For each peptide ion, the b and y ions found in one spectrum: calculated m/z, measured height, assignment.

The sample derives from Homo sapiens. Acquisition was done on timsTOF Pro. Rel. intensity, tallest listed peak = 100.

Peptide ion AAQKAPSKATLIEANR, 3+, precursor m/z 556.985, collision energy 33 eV
200.121	6	b4^2
271.140	53	b3
360.199	62	y3
391.730	57	b8^2
399.235	13	b4
470.272	48	b5
489.242	68	y4
600.341	78	y11^2
602.326	35	y5
635.859	61	y12^2
654.357	25	b7
655.377	55	b13^2
699.907	60	y13^2
715.410	37	y6
763.936	95	y14^2
782.452	48	b8
799.455	36	y15^2
816.457	100	y7
887.495	30	y8
1015.589	15	y9
1102.621	27	y10
1199.674	38	y11
1597.902	6	y15

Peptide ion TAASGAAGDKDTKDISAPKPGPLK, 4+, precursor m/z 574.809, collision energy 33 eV
368.739	86	y7^2
447.774	89	y9^2
459.220	76	b6
504.316	64	y10^2
511.324	90	y5
561.830	73	y11^2
645.302	75	b14^2
702.305	52	b9
736.472	100	y7
807.509	45	y8
883.986	48	y17^2
894.541	55	y9
983.534	78	y20^2
1007.625	48	y10
1075.558	74	b23^2
1174.570	52	b13

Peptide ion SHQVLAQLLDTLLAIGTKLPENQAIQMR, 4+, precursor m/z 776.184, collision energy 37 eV
382.706	79	b7^2
430.724	29	y7^2
434.218	39	y3
439.248	63	b8^2
495.790	50	b9^2
543.772	49	y9^2
547.302	28	y4
553.304	36	b10^2
565.309	29	b5
603.828	99	b11^2
618.339	32	y5
636.346	22	b6
660.370	78	b12^2
664.361	47	y11^2
714.885	26	y12^2
716.912	38	b13^2
743.396	64	y13^2
746.398	11	y6
764.405	38	b7
799.938	51	y14^2
808.972	50	b15^2
835.456	100	y15^2
860.441	62	y7
877.489	41	b8
891.998	49	y16^2
989.483	25	y8
1056.578	44	y19^2
1057.123	38	b20^2
1086.536	39	y9
1105.600	42	b10
1199.620	20	y10
1206.648	26	b11
1327.715	19	y11
1432.816	5	b13
1485.784	21	y13

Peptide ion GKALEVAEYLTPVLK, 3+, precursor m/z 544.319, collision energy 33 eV
456.318	61	y4
499.287	96	b5
557.366	100	y5
669.393	54	b7
670.450	73	y6
798.436	70	b8
833.513	48	y7
1033.593	42	y9

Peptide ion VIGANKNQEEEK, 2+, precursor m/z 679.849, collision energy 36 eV
662.299	100	y5
776.342	85	y6
904.437	11	y7
954.500	71	b9
1083.543	97	b10
1089.517	51	y9
1146.539	23	y10

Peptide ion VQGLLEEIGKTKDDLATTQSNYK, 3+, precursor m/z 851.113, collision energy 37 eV
285.156	57	b3
398.240	56	b4
648.880	89	b12^2
740.357	46	y6
841.405	84	y7
912.442	39	y8
1162.603	100	y21^2
1255.580	8	y11

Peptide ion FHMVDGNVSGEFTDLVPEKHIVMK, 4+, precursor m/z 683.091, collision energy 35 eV
285.135	46	b2
491.281	56	y8^2
494.221	82	b9^2
515.244	46	b4
627.365	54	y5
630.270	66	b5
687.292	46	b6
705.395	64	y12^2
801.335	90	b7
871.961	100	y15^2
900.403	6	b8
915.477	73	y16^2
981.555	54	y8
1080.623	39	y9

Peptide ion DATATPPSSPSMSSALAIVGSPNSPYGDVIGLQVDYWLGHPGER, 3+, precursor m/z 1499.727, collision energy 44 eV
460.204	70	b5
741.341	70	b8
813.905	100	y14^2
951.480	35	y8
1229.570	9	y10

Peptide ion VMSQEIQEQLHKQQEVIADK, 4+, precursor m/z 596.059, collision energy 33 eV
446.261	12	y4
545.329	45	y5
575.249	30	b5
718.896	57	y12^2
783.418	100	y13^2
802.430	43	y7
847.447	42	y14^2
930.489	73	y8
968.510	13	y16^2
1025.025	36	b17^2
1076.056	6	y18^2
1579.790	6	b13

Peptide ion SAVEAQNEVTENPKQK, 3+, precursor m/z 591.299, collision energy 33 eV
500.319	9	y4
614.362	100	y5
743.405	67	y6
844.452	59	y7
943.521	51	y8
1186.606	82	y10

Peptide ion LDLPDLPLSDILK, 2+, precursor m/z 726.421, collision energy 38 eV
229.118	55	b2
260.197	39	y2
342.202	48	b3
439.255	37	b4
554.282	24	b5
575.340	57	y5
667.366	25	b6
688.424	10	y6
785.477	100	y7
898.561	45	y8
964.535	21	b9
1013.588	38	y9
1110.641	61	y10
1223.725	39	y11
1338.751	20	y12

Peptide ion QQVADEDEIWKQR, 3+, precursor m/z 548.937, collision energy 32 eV
303.178	73	y2
430.243	90	y6^2
431.272	52	y3
487.756	100	y7^2
609.791	54	y9^2
617.352	63	y4
645.310	63	y10^2
694.844	54	y11^2
730.436	37	y5
859.478	34	y6
974.505	35	y7
1103.548	48	y8
1218.575	23	y9
1289.612	28	y10